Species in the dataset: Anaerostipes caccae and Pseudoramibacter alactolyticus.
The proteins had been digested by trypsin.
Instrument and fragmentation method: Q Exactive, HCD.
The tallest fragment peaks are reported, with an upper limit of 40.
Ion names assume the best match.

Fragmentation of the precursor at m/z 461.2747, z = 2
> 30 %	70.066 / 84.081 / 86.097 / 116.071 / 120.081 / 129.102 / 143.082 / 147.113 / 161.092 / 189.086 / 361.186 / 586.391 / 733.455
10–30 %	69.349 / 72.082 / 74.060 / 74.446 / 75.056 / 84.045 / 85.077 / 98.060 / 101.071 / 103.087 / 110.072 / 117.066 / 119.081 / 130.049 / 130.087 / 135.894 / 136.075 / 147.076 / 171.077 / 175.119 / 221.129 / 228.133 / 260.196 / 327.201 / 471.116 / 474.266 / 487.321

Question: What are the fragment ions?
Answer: y1 +K at 147.113; y2 +I at 260.196; y4 +NL at 487.321; y5 +V at 586.391; y6 +F at 733.455; b2 +ST at 189.086; y1-H2O at 129.102; y1-NH3 at 130.087; b2-H2O at 171.077; a2 at 161.092; int NL at 228.133; int VNL at 327.201; int FVN at 361.186; int FVNL at 474.266; immonium V at 72.082; immonium T at 74.060; immonium K-NH3 at 84.081; immonium L/I at 86.097; immonium F at 120.081

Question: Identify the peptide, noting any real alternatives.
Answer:
#1 STFVNLIK [98%]